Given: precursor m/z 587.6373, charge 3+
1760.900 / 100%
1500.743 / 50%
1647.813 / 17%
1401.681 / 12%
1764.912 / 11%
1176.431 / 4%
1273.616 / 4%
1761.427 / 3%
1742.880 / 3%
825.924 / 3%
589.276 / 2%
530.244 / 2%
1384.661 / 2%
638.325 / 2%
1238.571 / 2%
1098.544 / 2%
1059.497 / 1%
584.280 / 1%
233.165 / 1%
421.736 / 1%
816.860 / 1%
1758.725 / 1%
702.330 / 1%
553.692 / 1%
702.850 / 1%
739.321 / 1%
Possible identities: no confident match
Observed mass: 1759.890 Da

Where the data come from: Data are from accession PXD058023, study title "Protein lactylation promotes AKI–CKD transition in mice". The specimen is from Mus musculus. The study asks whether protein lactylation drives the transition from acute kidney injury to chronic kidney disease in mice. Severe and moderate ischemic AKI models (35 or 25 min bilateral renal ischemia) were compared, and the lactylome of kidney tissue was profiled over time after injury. Sample conditions: material: kidney. The protease used was trypsin. The measurements were made on timsTOF Pro. These are deconvoluted peaks, so an ion of higher charge, the precursor included, can appear at its 1+ m/z.